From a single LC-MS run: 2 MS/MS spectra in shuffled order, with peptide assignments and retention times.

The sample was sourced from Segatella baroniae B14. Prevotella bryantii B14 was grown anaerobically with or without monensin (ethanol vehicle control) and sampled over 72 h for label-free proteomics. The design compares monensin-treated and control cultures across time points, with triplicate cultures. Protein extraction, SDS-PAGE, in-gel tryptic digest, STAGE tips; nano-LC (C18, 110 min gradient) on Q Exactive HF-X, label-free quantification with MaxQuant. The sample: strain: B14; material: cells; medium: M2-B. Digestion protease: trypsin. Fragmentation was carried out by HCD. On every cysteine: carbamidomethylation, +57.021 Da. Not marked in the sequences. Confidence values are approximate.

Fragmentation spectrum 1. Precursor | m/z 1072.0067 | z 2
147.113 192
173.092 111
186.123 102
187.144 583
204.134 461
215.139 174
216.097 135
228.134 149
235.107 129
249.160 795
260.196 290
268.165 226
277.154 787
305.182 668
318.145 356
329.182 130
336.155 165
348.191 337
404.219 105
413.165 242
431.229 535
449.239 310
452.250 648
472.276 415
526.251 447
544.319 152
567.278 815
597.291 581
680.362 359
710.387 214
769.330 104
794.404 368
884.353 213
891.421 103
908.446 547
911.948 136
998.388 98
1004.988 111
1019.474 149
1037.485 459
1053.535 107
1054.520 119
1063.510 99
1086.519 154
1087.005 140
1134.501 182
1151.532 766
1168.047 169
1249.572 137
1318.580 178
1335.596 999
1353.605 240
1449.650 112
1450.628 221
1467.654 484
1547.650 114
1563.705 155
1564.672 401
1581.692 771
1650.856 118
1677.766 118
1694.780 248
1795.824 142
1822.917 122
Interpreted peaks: {"147.113": "y1 +K", "204.134": "y2 +G", "305.182": "y3 +T", "452.250": "y4 +F", "567.278": "y5 +D", "680.362": "y6 +L", "794.404": "y7 +N", "908.446": "y8 +N", "1037.485": "y9 +E", "1151.532": "y10 +N", "1353.605": "y11 +W(+15.99)", "1467.654": "y12 +N", "1581.692": "y13 +N", "1694.780": "y14 +L", "1795.824": "y15 +T", "277.154": "b2 +LY", "348.191": "b3 +A", "449.239": "b4 +T", "186.123": "y2-H2O", "891.421": "y8-NH3", "1019.474": "y9-H2O", "1134.501": "y10-NH3", "1335.596": "y11-H2O", "1449.650": "y12-H2O", "1450.628": "y12-NH3", "1564.672": "y13-NH3", "431.229": "b4-H2O", "249.160": "a2", "173.092": "internal-AT", "187.144": "internal-TL-CO", "215.139": "internal-TL", "228.134": "internal-LN", "235.107": "internal-YA", "318.145": "internal-YAT-H2O", "329.182": "internal-TLN", "336.155": "internal-YAT"}
Sequences that fit:
#1 LYATLNNW(+15.99)NENNLDFTGK (prob. 0.90)
Elution time: 67.3 minutes

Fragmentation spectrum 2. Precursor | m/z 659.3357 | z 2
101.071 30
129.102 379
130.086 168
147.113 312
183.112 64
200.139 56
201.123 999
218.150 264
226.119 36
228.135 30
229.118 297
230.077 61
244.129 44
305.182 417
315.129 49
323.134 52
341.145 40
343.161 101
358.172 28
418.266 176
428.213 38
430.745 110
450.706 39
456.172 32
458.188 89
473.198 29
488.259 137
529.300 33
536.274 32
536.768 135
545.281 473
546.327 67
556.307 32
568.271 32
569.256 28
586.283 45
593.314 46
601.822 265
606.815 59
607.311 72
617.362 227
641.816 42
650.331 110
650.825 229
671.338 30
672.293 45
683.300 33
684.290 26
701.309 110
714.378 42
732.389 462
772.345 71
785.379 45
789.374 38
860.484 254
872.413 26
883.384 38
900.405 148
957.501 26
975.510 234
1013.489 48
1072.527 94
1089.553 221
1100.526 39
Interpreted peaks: {"147.113": "y1 +K", "218.150": "y2 +A", "305.182": "y3 +S", "418.266": "y4 +L", "546.327": "y5 +Q", "617.362": "y6 +A", "732.389": "y7 +D", "860.484": "y8 +K", "430.745": "y8 2+", "975.510": "y9 +D", "488.259": "y9 2+", "1089.553": "y10 +N", "545.281": "y10 2+", "601.822": "y11 2+ +L", "229.118": "b2 +DL", "343.161": "b3 +N", "458.188": "b4 +D", "586.283": "b5 +K", "701.309": "b6 +D", "772.345": "b7 +A", "900.405": "b8 +Q", "450.706": "b8 2+", "1013.489": "b9 +L", "1100.526": "b10 +S", "129.102": "y1-H2O", "130.086": "y1-NH3", "200.139": "y2-H2O", "529.300": "y5-NH3", "714.378": "y7-H2O", "957.501": "y9-H2O", "1072.527": "y10-NH3", "536.274": "y10-H2O 2+", "536.768": "y10-NH3 2+", "593.314": "y11-NH3 2+", "568.271": "b5-H2O", "569.256": "b5-NH3", "683.300": "b6-H2O", "684.290": "b6-NH3", "883.384": "b8-NH3", "201.123": "a2", "872.413": "a8", "650.331": "precursor-H2O 2+", "650.825": "precursor-NH3 2+", "228.135": "internal-LN", "230.077": "internal-ND", "244.129": "internal-DK", "315.129": "internal-DAQ", "358.172": "internal-NDK", "428.213": "internal-DAQL", "473.198": "internal-NDKD", "101.071": "imm(Q)"}
Sequences that fit:
#1 DLNDKDAQLSAK (prob. 0.99)
Elution time: 32.5 minutes